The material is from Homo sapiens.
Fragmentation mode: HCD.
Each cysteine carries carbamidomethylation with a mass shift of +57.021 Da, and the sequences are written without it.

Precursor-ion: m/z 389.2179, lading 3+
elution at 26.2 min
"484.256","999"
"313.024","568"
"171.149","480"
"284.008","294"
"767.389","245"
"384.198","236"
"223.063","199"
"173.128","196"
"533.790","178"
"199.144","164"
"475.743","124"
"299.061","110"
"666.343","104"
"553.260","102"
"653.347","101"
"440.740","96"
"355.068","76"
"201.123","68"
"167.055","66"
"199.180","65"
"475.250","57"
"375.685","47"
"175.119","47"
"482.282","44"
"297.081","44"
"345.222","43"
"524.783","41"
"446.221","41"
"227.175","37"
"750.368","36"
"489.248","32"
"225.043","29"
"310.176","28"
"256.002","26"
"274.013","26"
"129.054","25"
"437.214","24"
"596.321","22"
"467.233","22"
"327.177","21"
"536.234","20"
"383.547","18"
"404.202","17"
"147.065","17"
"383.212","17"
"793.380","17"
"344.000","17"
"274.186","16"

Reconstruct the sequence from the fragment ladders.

A precursor at m/z 389.2179 with charge 3+ means a neutral mass of 1164.632 Da.

From the C-terminus, the y series, with water plus one proton (19.018) as its origin:
y1 175.119: +156.101 = R
y2 274.186: +99.067 = V
y3 345.222: +71.036 = A
y4 482.282: +137.060 = H
y5 596.321: +114.039 = N
y6 653.347: +57.026 = G
y7 767.389: +114.042 = N
MH+ exceeds the last y ion by 398.25, corresponding to a gap, left open

So far the sequence reads {398.25}NGNHAVR, with masses in place of the unread parts.

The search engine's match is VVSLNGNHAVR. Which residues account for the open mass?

- VVSL: calculated 398.253, observed 398.25
Peptide mass: 1164.636 Da (calculated).

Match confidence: almost certain
Fragment matches:
a2	171.15
int SL-CO	173.13
y1	175.12
b2	199.14
int SL	201.12
y2	274.19
y6++	327.18
y3	345.22
y7-NH3++	375.69
precursor-H2O+++	383.21
precursor-NH3+++	383.55
y7++	384.20
y8++	440.74
y9-H2O++	475.25
y9-NH3++	475.74
y4	482.28
y9++	484.26
y10-H2O++	524.78
y10++	533.79
y5	596.32
y6	653.35
y7-NH3	750.37
y7	767.39